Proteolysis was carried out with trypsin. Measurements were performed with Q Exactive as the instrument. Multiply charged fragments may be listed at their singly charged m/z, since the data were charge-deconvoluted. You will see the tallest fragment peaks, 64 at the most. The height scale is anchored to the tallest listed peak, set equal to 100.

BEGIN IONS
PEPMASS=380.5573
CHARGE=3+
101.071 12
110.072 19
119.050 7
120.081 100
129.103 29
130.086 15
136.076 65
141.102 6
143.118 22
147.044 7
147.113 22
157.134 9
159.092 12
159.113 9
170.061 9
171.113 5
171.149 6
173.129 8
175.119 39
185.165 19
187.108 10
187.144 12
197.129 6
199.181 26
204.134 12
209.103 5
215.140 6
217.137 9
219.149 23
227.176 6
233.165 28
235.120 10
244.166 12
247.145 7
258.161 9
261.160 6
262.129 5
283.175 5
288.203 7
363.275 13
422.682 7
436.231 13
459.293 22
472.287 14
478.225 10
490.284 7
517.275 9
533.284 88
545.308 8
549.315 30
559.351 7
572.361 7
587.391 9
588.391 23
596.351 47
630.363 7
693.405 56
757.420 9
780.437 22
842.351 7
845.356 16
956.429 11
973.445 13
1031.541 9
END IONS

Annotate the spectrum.
| m/z | ion |
|---|---|
| 120.081 | imm. F |
| 693.405 | y7 |
| 596.351 | y6 |
| 129.103 | y1-H2O |
| 233.165 | a2 |
| 780.437 | y8 |
| 147.113 | y1 |
| 459.293 | y5 |
| 110.072 | imm. H |
| 130.086 | y1-NH3 |
| 204.134 | y2 |
| 187.108 | y2-NH3 |
| 159.113 | y3^2 |
| 261.160 | b2 |

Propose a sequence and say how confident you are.
LFVSPHAALGK
Probability correct: 0.99
Alternative assignments: none